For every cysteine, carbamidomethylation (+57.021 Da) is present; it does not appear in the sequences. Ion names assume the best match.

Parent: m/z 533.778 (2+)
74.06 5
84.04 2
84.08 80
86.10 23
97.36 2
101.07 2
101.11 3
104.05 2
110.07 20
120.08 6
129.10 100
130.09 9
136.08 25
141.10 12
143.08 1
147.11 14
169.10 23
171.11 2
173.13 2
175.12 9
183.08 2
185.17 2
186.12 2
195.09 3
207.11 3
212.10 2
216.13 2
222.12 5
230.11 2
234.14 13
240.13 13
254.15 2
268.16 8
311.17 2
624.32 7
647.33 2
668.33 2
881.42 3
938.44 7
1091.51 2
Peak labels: immonium K-NH3 84.08; a1 101.11; immonium M 104.05; immonium F 120.08; b2-NH3 169.10; y1 175.12; b2 186.12; y6 647.33; y8 881.42; y9 938.44
Interpretation: KGSFNGMVAR (fairly confident, 90%)
Chemical formula: C45H75N15O13S
Intensity explained: 32%
Bonds covered: 4 of 9
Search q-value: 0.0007
Taxon: Escherichia coli
Order not fixed by the main ion series: S3-F4, N5-A9

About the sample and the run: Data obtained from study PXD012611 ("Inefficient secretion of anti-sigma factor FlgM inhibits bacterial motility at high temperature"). Sampled organism(s): Escherichia coli. The sample: run type: fraction series; material: cells; pool: peptides of all growth temperatures (37°C and 42°C); extract: high pH reversed-phase peptide fraction. Protein cleavage by trypsin. Instrument used: Q Exactive.